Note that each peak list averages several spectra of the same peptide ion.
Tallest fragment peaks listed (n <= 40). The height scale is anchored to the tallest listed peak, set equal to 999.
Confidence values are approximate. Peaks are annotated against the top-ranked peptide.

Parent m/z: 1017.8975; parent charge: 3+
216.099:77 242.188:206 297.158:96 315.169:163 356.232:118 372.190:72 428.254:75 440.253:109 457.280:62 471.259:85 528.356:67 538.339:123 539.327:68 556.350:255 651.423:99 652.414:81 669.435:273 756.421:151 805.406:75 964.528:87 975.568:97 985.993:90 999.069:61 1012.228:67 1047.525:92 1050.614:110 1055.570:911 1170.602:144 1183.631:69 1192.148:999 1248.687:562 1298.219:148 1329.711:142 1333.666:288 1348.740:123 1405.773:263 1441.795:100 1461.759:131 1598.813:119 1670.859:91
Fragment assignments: {"y6": 756.42, "y9": 1055.57, "y10": 1170.60, "y11": 1333.67, "y12": 1461.76, "y13": 1598.81, "y21^2": 1192.15, "y22^2": 1248.69, "y23^2": 1298.22, "y24^2": 1348.74, "y25^2": 1405.77, "b2": 242.19, "b3": 356.23, "b4": 457.28, "b5": 556.35, "b6": 669.44, "b18^2": 999.07, "y21-NH3^2": 1183.63, "b4-NH3": 440.25, "b5-H2O": 538.34, "b5-NH3": 539.33, "b6-H2O": 651.42, "b6-NH3": 652.41, "a5": 528.36, "precursor-NH3^3": 1012.23, "int NT": 216.10, "int NTV-H2O": 297.16, "int NTV": 315.17, "int NTVL": 428.25}
Candidates, best first:
- LKNTVLPSGLLFVAHKYDPTTPWINAR 90%
Modifications: none; Formula: C143H223N37O37; Calculated mass: 3050.6706 Da; Explained intensity: 85%; Cleavages seen: 11 of 26

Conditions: The material is from Escherichia coli. The method of fragmentation was HCD.